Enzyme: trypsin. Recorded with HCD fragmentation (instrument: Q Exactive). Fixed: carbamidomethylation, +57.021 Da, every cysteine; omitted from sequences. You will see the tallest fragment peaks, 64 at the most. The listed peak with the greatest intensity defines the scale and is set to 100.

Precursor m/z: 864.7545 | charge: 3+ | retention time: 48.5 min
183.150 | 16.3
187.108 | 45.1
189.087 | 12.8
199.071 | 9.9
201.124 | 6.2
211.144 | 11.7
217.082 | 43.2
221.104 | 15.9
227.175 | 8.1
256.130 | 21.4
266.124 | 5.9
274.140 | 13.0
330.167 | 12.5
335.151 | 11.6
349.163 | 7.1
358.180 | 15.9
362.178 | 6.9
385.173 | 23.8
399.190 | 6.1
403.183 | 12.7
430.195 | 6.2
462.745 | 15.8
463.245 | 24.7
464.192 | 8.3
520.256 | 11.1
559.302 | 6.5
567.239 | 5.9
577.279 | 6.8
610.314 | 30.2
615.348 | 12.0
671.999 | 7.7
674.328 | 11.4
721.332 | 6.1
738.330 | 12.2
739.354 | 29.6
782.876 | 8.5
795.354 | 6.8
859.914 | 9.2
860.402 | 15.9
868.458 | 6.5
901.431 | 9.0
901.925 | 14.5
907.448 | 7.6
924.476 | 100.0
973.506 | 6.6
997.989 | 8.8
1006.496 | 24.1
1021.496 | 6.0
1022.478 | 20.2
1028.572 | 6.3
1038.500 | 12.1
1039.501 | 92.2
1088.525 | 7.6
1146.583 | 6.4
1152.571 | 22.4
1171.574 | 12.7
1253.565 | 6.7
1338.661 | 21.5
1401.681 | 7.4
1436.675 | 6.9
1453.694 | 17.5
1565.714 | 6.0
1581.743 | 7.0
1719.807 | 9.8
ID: SVSELPIM[Oxidation]HQDWLN[Deamidated]GKEFKCR selected as M+1
Probability correct: 0.90
Chemical formula: C113H175N31O35S2
Matched intensity: 76%
Bond coverage: 15 of 20
Measured neutral mass: 2591.242 Da (M+1 peak)
Residues whose order the peaks leave open: S1-V2, P6-M8, G15-K16, C20-R21
Fragment annotation: 924.476 (y7), 1039.501 (y8), 187.108 (b2), 217.082 (int. SE), 610.314 (y4), 739.354 (y5), 463.245 (y3), 1006.496 (y16-CH4SO++), 385.173 (b4-H2O), 1152.571 (y9), 1338.661 (y10), 256.130 (b3-H2O), 1022.478 (y8-NH3), 1453.694 (y11), 183.150 (int. LP-CO), 358.180 (int. PIM[Oxidation]), 462.745 (y7++), 274.140 (b3), 189.087 (int. SE-CO), 403.183 (b4), 330.167 (int. SEL), 738.330 (int. PIM[Oxidation]HQD), 1038.500 (y16++), 211.144 (int. LP), 335.151 (y2), 520.256 (y8++), 199.071 (int. SE-H2O), 859.914 (y13++), 782.876 (y12-NH3++), 907.448 (y7-NH3), 1581.743 (y12), 1436.675 (y11-NH3), 1253.565 (b11), 430.195 (int. N[Deamidated]GKE), 1021.496 (y8-H2O), 266.124 (int. HQ)